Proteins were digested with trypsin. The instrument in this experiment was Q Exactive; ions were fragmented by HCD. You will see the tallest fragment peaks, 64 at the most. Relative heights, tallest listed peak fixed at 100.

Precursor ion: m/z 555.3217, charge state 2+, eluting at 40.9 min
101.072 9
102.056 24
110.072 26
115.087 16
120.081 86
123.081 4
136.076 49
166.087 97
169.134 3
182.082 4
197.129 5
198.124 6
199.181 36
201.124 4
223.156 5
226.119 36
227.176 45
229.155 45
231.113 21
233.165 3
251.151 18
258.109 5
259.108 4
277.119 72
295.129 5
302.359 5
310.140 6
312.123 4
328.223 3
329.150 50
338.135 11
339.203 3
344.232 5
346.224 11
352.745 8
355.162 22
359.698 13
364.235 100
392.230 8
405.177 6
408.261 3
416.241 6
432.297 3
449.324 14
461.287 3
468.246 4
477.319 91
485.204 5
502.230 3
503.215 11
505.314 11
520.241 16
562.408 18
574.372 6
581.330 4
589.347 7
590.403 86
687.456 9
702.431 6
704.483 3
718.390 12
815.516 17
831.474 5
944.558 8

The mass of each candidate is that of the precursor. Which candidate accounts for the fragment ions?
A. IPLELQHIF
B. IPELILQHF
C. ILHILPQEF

ILHILPQEF, option C.

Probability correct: 0.99
Identified fragments:
y1 166.09
y2 295.13
y4 520.24
b2 227.18
b3 364.24
b4 477.32
b5 590.40
b6 687.46
b6++ 344.23
b7 815.52
b7++ 408.26
b8 944.56
y2-H2O 277.12
y3-H2O 405.18
y4-H2O 502.23
y4-NH3 503.22
b3-H2O 346.22
a2 199.18
a4 449.32
a5 562.41
internal PQ-CO 198.12
internal LH-CO 223.16
internal PQ 226.12
internal LH 251.15
internal QE 258.11
internal LPQ 339.20
internal PQE 355.16
internal HILP 461.29
internal LPQE 468.25
imm(Q) 101.07
imm(E) 102.06
imm(H) 110.07
imm(F) 120.08